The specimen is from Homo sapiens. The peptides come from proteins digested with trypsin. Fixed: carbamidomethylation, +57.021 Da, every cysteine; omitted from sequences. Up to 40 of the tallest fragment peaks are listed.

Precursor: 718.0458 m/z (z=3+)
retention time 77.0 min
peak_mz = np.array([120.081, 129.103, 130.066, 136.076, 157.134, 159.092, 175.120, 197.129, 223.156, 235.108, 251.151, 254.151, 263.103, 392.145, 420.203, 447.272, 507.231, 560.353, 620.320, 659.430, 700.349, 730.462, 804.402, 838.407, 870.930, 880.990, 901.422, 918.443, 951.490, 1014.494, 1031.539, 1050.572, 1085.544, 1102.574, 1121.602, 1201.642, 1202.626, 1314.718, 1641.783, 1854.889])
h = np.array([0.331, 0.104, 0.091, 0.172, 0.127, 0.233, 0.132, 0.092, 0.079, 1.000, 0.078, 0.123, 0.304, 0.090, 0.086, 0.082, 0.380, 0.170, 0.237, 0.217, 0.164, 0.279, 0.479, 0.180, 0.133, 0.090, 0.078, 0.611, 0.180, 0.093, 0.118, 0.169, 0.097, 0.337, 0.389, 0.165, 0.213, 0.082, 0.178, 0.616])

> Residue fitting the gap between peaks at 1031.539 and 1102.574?
Difference 71.035, in line with alanine (A) (residue mass 71.037).

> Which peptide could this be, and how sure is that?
{"DFQ[Deamidated]PVLHLVALNSPLSGGMR": "99%"}

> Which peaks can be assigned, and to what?
175.120 [y1]; 420.203 [y4]; 507.231 [y5]; 620.320 [y6]; 804.402 [y8]; 918.443 [y9]; 1031.539 [y10]; 1102.574 [y11]; 1201.642 [y12]; 1314.718 [y13]; 880.990 [y17^2]; 263.103 [b2]; 392.145 [b3]; 838.407 [b7]; 951.490 [b8]; 1050.572 [b9]; 1121.602 [b10]; 700.349 [y7-NH3]; 901.422 [y9-NH3]; 1014.494 [y10-NH3]; 1085.544 [y11-NH3]; 235.108 [a2]; 197.129 [internal-PV]; 223.156 [internal-LH-CO]; 251.151 [internal-LH]; 447.272 [internal-PVLH]; 560.353 [internal-PVLHL]; 120.081 [imm F]

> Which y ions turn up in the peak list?
y1, y4, y5, y6, y8, y9, y10, y11, y12, y13 and y17.

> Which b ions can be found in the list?
b2, b3, b7, b8, b9 and b10.